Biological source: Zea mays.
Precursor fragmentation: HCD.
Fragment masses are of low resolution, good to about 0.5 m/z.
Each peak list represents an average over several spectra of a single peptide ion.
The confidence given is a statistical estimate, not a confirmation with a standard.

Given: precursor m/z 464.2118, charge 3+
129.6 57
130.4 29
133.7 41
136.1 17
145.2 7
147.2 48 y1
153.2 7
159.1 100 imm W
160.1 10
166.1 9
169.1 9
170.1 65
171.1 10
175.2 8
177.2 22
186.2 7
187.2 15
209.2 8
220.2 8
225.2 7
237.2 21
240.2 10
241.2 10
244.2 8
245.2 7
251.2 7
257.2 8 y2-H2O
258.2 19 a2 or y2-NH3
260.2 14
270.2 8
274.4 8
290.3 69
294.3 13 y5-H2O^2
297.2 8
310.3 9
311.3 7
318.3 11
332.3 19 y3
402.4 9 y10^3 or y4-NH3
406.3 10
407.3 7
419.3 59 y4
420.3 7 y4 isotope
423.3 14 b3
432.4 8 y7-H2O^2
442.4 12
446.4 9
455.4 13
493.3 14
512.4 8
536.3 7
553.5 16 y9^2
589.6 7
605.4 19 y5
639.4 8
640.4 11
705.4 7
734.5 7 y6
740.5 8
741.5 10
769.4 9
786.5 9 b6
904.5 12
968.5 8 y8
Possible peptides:
1. WVHSM(ox)EWSGQK - 99%
Intensity explained: 35%
Bond coverage: 7 of 10